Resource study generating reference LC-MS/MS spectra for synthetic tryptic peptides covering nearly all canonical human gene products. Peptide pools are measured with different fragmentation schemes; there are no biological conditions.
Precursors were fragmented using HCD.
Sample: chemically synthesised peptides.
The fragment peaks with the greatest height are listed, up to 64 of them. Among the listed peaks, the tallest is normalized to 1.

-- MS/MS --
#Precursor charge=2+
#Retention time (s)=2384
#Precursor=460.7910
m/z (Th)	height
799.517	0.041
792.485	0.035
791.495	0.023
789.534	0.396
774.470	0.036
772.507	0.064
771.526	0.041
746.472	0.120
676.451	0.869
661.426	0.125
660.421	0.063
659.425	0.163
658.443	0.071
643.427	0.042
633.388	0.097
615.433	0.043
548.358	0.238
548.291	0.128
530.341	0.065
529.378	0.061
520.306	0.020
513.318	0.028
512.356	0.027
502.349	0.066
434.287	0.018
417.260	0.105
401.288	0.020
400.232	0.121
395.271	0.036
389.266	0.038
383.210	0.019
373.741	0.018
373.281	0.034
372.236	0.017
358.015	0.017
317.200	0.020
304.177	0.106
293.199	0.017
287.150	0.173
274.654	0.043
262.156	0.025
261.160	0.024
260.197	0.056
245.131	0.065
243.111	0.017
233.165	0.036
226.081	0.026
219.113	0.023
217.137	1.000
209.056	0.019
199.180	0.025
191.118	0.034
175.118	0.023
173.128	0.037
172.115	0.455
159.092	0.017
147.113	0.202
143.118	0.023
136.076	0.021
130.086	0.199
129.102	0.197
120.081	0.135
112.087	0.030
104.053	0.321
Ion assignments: 104.05 = Imm-M, 112.09 = Imm-R-17, 120.08 = Imm-F, 129.10 = y1-18, 130.09 = y1-17, 147.11 = y1, 217.14 = a2, 233.17 = int IF-28, 245.13 = b2, 260.20 = y2, 261.16 = int IF, 274.65 = b4^2, 304.18 = int FR, 373.28 = y3, 395.27 = y6^2, 417.26 = int IFR, 512.36 = y4-17, 529.38 = y4, 530.34 = int IFRL, 659.43 = y5-17, 676.45 = y5, 746.47 = a6, 772.51 = y6-17, 774.47 = b6, 789.53 = y6
Potential peptides: {"MIFRLLK": "firm, 99%"}
Formula: C44H77N11O8S | Calculated monoisotopic mass: 919.5677 Da | Mass error: -0.3 ppm | Backbone bonds with an ion: 6 of 6 | Measured neutral mass: 919.567 Da